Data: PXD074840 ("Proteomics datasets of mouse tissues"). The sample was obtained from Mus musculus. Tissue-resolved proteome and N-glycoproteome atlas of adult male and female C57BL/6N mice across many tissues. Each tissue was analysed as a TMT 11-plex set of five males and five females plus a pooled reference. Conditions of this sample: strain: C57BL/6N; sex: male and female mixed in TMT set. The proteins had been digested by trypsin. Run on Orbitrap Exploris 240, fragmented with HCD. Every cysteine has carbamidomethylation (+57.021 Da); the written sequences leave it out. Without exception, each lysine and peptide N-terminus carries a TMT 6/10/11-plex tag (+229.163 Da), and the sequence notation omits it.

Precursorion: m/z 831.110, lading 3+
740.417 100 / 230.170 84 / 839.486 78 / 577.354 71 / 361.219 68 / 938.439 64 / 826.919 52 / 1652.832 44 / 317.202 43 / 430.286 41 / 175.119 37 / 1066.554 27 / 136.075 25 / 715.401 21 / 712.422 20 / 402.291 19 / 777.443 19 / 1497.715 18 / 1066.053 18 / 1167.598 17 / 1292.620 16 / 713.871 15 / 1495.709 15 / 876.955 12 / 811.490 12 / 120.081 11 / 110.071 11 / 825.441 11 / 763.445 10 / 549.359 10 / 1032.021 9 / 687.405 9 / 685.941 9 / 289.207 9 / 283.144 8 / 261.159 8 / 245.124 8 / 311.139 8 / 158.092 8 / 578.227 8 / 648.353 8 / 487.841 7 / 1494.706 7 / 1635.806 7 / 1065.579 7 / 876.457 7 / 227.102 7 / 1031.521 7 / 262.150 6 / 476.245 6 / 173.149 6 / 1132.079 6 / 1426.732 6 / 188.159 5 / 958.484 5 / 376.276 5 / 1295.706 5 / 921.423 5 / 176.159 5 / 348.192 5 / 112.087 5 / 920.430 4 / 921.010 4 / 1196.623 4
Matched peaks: 175.119 [y1]; 262.150 [y2]; 361.219 [y3]; 476.245 [y4]; 938.439 [y8]; 1295.706 [y9]; 648.353 [y9^2]; 1426.732 [y10]; 713.871 [y10^2]; 1652.832 [y12]; 826.919 [y12^2]; 876.457 [y13^2]; 1031.521 [y15^2]; 317.202 [b1]; 430.286 [b2]; 577.354 [b3]; 740.417 [b4]; 839.486 [b5]; 1065.579 [b7]; 1196.623 [b8]; 777.443 [b9^2]; 1066.053 [b14^2]; 158.092 [y1-17]; 245.124 [y2-17]; 920.430 [y8-18]; 1635.806 [y12-17]; 289.207 [a1]; 402.291 [a2]; 549.359 [a3]; 712.422 [a4]; 811.490 [a5]; 227.102 [internal PE]; 261.159 [internal IF]; 283.144 [internal FY-28]; 311.139 [internal FY]; 578.227 [internal PSMFD]; 715.401 [internal PEMK]; 112.087 [imm R-17]; 120.081 [imm F]; 136.075 [imm Y]; 230.170 [intact tag]; 876.955 [y13^2 isotope]; 1032.021 [y15^2 isotope]; 1066.554 [b14^2 isotope]
Assignment: SIFYVPEMKPSMFDVSR (99%)
Mods: only the fixed ones | Elemental formula: C109[13C]8H181N23[15N]2O30S2 | Calculated mass: 2490.3057 Da | Explained intensity: 85% | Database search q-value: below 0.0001 | Neutral mass: 2490.308 Da